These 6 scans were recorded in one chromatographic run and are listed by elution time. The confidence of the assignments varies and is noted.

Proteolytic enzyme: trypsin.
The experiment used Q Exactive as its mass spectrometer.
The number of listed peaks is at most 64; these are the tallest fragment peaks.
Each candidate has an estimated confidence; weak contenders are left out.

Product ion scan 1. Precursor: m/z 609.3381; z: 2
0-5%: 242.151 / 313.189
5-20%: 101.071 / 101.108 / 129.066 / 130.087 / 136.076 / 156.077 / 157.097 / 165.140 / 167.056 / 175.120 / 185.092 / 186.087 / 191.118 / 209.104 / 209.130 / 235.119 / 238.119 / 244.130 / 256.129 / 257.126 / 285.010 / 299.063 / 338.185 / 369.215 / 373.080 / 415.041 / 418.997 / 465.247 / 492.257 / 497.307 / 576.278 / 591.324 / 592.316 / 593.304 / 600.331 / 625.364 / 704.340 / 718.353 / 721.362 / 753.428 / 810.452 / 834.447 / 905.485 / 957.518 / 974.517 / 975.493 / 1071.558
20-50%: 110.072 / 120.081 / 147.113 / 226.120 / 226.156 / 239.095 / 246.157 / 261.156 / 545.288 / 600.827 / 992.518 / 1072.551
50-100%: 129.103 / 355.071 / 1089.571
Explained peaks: 101.071 (Imm-Q); 101.108 (a(1)); 120.081 (Imm-F); 129.103 (y(1)-H2O); 130.087 (y(1)-NH3); 147.113 (y(1)); 157.097 (internal PS-CO); 185.092 (internal PS); 186.087 (internal QG); 209.130 (b(2)-NH3); 226.156 (b(2)); 238.119 (internal PSA-H2O); 242.151 (internal LQ); 244.130 (y(2)-NH3); 256.129 (internal PSA); 257.126 (internal QQ); 261.156 (y(2)); 313.189 (b(3)); 369.215 (internal PSAL); 465.247 (y(4)); 497.307 (b(5)); 545.288 (y(10)(2+)); 576.278 (y(5)-NH3); 593.304 (y(5)); 600.331 (precursor-H2O(2+)); 600.827 (precursor-NH3(2+)); 625.364 (b(6)); 704.340 (y(6)-NH3); 721.362 (y(6)); 753.428 (b(7)); 810.452 (b(8)); 834.447 (y(7)); 905.485 (y(8)); 957.518 (b(9)); 974.517 (y(9)-H2O); 975.493 (y(9)-NH3); 992.518 (y(9)); 1071.558 (b(10)); 1072.551 (y(10)-NH3); 1089.571 (y(10))
Top candidate: KPSALQQGFNK
Match confidence: very strong
Monoisotopic mass: 1216.6564 Da | Bond coverage: 10 of 10

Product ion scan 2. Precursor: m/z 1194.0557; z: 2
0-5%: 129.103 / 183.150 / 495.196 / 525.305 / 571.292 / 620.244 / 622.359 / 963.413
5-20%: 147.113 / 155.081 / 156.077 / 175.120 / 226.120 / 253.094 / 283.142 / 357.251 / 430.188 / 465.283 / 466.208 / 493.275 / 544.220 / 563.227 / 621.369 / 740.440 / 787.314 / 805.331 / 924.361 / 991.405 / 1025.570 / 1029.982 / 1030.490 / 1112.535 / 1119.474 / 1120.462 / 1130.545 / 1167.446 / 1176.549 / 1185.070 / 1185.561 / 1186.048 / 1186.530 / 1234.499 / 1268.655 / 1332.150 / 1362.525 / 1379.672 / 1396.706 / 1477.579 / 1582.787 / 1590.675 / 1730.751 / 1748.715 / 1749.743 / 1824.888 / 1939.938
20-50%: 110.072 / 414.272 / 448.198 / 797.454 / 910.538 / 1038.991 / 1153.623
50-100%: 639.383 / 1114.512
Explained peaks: 110.072 (Imm-H); 129.103 (y(1)-H2O); 147.113 (y(1)); 155.081 (internal GP); 226.120 (internal PQ); 253.094 (internal HN(deam)); 283.142 (a(2)); 357.251 (y(3)); 414.272 (y(4)); 430.188 (b(3)-H2O); 448.198 (b(3)); 493.275 (internal PQGPI); 525.305 (y(5)-NH3); 563.227 (b(4)); 620.244 (b(5)); 622.359 (y(6)-NH3); 639.383 (y(6)); 740.440 (y(7)); 787.314 (b(7)-H2O); 797.454 (y(8)); 805.331 (b(7)); 910.538 (y(9)); 963.413 (a(8)); 991.405 (b(8)); 1025.570 (y(10)); 1029.982 (y(20)-H2O(2+)); 1030.490 (y(20)-NH3(2+)); 1038.991 (y(20)(2+)); 1112.535 (y(21)(2+)); 1119.474 (b(9)); 1153.623 (y(12)); 1185.070 (precursor-H2O(2+)); 1185.561 (precursor-NH3(2+)); 1234.499 (b(10)); 1268.655 (y(13)); 1379.672 (y(14)-NH3); 1396.706 (y(14)); 1477.579 (b(13)); 1582.787 (y(15)); 1590.675 (b(14)); 1748.715 (b(16)); 1824.888 (y(18)); 1939.938 (y(19))
Top candidate: YFHN(deam)GGQWQDGADIGTPQGPIK
Match confidence: very strong
Monoisotopic mass: 2386.0978 Da | Bond coverage: 17 of 21

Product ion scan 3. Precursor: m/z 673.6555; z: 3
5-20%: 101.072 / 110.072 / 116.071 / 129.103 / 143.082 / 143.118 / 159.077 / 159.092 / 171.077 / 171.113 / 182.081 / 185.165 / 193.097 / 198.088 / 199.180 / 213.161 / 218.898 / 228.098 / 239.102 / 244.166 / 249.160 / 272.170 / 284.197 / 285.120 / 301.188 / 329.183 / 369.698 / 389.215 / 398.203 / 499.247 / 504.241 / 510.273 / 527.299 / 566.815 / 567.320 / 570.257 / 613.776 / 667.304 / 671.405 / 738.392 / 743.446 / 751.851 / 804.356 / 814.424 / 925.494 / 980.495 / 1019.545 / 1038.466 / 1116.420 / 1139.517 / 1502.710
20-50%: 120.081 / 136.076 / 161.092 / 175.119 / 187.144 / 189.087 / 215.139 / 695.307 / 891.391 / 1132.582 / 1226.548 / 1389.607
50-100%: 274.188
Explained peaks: 110.072 (Imm-H); 120.081 (Imm-F); 136.076 (Imm-Y); 143.118 (internal GL-CO); 159.077 (internal GT); 161.092 (a(2)); 171.077 (b(2)-H2O); 171.113 (internal GL); 175.119 (y(1)); 189.087 (b(2)); 228.098 (b(3)-H2O); 274.188 (y(2)); 284.197 (internal GLL); 329.183 (internal GTGL); 389.215 (y(3)); 499.247 (b(6)-H2O); 504.241 (y(4)); 570.257 (y(9)(2+)); 613.776 (y(10)(2+)); 667.304 (y(5)); 695.307 (y(11)(2+)); 751.851 (y(12)(2+)); 891.391 (y(7)); 1038.466 (y(8)); 1139.517 (y(9)); 1226.548 (y(10)); 1389.607 (y(11))
Top candidate: TSGTGLLYSTFSHYDDVR
Match confidence: very strong
Monoisotopic mass: 2017.9381 Da | Bond coverage: 12 of 17

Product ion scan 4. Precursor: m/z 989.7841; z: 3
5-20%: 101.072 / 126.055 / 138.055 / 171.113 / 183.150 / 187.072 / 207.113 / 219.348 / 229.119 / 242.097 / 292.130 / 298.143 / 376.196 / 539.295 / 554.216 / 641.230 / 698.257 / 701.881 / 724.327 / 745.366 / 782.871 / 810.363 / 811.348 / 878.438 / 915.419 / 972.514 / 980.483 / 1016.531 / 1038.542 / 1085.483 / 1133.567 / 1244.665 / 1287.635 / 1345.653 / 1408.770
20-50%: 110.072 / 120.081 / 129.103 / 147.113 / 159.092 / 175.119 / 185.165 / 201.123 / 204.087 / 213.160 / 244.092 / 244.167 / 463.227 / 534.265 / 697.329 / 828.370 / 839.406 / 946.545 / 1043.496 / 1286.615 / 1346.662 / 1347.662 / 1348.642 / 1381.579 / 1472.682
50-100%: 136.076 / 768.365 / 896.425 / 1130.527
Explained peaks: 101.072 (a(1)); 120.081 (Imm-F); 136.076 (Imm-Y); 159.092 (Imm-W); 171.113 (internal GI); 175.119 (y(1)); 187.072 (internal GE); 201.123 (internal IS); 229.119 (internal DI); 244.092 (internal GEG); 292.130 (internal SFG); 376.196 (y(3)); 463.227 (y(4)); 534.265 (y(5)); 641.230 (b(6)-NH3); 697.329 (y(6)); 698.257 (b(7)-NH3); 768.365 (y(7)); 810.363 (b(8)-H2O); 811.348 (b(8)-NH3); 828.370 (b(8)); 839.406 (y(8)); 896.425 (y(9)); 1043.496 (y(10)); 1130.527 (y(11)); 1286.615 (y(13)); 1381.579 (b(13)); 1472.682 (y(15))
Top candidate: QNGDGWGISSTYDIGEGVSFGAAYASSNR isolated at M+1
Match confidence: weak
Other candidates: QNGDGWGLSSTYDIGEGVSFGAAYASSNR isolated at M+1 (weak)

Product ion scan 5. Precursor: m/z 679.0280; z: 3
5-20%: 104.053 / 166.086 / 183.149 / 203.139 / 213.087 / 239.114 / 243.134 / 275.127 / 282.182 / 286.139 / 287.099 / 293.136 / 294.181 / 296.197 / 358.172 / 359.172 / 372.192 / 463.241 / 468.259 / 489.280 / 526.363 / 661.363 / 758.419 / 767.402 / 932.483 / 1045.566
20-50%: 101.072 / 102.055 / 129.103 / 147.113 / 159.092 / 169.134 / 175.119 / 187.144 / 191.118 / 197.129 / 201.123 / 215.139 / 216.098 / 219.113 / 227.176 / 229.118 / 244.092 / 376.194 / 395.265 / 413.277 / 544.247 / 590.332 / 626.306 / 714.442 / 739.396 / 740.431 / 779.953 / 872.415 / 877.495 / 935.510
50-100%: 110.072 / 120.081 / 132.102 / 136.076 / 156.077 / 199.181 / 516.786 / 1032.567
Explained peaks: 101.072 (a(1)); 102.055 (Imm-E); 110.072 (Imm-H); 120.081 (Imm-F); 136.076 (Imm-Y); 156.077 (y(1)); 275.127 (y(2)-H2O); 286.139 (internal LGD); 293.136 (y(2)); 294.181 (internal PPV); 372.192 (b(3)-NH3); 463.241 (y(4)); 468.259 (y(8)(2+)); 516.786 (y(9)(2+)); 544.247 (b(5)-NH3); 626.306 (y(5)); 739.396 (y(6)); 872.415 (b(8)-H2O); 935.510 (y(8)); 1032.567 (y(9))
Top candidate: QFLGDVETLPPVLYGLHH
Match confidence: strong
Monoisotopic mass: 2034.0575 Da | Bond coverage: 7 of 17

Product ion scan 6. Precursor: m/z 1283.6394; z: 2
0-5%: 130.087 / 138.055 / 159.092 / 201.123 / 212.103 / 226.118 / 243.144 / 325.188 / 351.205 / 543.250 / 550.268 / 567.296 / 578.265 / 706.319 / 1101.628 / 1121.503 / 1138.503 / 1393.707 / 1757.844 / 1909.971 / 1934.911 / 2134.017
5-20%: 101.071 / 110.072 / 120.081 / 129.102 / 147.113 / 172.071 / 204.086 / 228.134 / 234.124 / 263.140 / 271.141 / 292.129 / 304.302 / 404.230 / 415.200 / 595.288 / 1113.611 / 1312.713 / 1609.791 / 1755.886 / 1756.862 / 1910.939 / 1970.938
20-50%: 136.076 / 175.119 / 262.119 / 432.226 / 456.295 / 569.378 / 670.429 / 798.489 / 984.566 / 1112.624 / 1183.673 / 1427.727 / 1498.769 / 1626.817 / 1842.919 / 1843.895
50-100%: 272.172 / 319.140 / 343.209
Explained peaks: 101.071 (Imm-Q); 120.081 (Imm-F); 136.076 (Imm-Y); 159.092 (Imm-W); 175.119 (y(1)); 234.124 (a(2)); 262.119 (b(2)); 272.172 (y(2)); 292.129 (internal YQ); 319.140 (b(3)); 343.209 (y(3)); 404.230 (a(4)); 415.200 (b(4)-NH3); 432.226 (b(4)); 456.295 (y(4)); 567.296 (a(5)); 569.378 (y(5)); 578.265 (b(5)-NH3); 595.288 (b(5)); 670.429 (y(6)); 706.319 (b(6)-NH3); 798.489 (y(7)); 984.566 (y(8)); 1112.624 (y(9)); 1121.503 (b(10)-NH3); 1138.503 (b(10)); 1183.673 (y(10)); 1312.713 (y(11)); 1427.727 (y(12)); 1498.769 (y(13)); 1609.791 (y(14)-NH3); 1626.817 (y(14)); 1755.886 (y(15)); 1842.919 (y(16)); 1970.938 (y(17)); 2134.017 (y(18))
Top candidate: NFGLYQSEQADEAQWQTLIAPR isolated at M+1
Match confidence: strong
Monoisotopic mass: 2564.2296 Da | Bond coverage: 20 of 21